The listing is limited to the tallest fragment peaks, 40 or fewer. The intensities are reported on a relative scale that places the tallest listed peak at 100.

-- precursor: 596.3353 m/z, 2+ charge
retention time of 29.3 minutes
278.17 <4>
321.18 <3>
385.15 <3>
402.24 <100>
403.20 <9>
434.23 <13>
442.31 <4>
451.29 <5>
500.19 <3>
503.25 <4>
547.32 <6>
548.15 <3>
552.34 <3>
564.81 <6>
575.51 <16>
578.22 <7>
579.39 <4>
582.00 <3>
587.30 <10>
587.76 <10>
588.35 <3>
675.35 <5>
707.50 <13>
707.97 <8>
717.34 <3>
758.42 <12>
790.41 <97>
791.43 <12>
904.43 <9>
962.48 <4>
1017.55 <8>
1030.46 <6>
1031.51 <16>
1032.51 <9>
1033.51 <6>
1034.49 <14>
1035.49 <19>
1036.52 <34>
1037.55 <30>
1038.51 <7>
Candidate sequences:
  (+304.21)-ELQDGGLR	99%
Mods: a TMTpro tag on the N-terminus
Matched intensity: 55%
Backbone bonds with an ion: 6 of 7
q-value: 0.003
Measured neutral mass: 1190.656 Da
Order taken from the database: none
Ion assignments:
278.17 <4> = ?
321.18 <3> = ?
385.15 <3> = y4-NH3
402.24 <100> = y4
403.20 <9> = y4 M+1
434.23 <13> = b1
442.31 <4> = ?
451.29 <5> = ?
500.19 <3> = y5-NH3
503.25 <4> = ?
547.32 <6> = b2
548.15 <3> = b2 M+1
552.34 <3> = ?
564.81 <6> = ?
575.51 <16> = ?
578.22 <7> = ?
579.39 <4> = ?
582.00 <3> = ?
587.30 <10> = p-H2O++
587.76 <10> = ?
588.35 <3> = ?
675.35 <5> = b3
707.50 <13> = ?
707.97 <8> = ?
717.34 <3> = ?
758.42 <12> = y7
790.41 <97> = b4
791.43 <12> = b4 M+1
904.43 <9> = b6
962.48 <4> = ?
1017.55 <8> = b7
1030.46 <6> = ?
1031.51 <16> = ?
1032.51 <9> = ?
1033.51 <6> = ?
1034.49 <14> = ?
1035.49 <19> = ?
1036.52 <34> = ?
1037.55 <30> = ?
1038.51 <7> = ?

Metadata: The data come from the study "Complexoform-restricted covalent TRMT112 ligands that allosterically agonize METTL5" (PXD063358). The sample derives from Homo sapiens. Experimental condition: strain: Ramos; material: cells; extract: streptavidin enrichment of probe-labelled proteins (protein-directed ABPP); method: TMT multiplex, MS3, Orbitrap; multiplexed conditions: DMSO or competitors FWG-1A, FWG-1B, FWG-2A, FWG-2B (50 µM, 3 h) followed by alkyne probes FWG-3A, FWG-3B, FWG-4A, FWG-4B (10 µM, 1 h); fraction: 04. The protease here was trypsin. Precursors were fragmented using CID. Fragment m/z values are accurate only to about 0.5.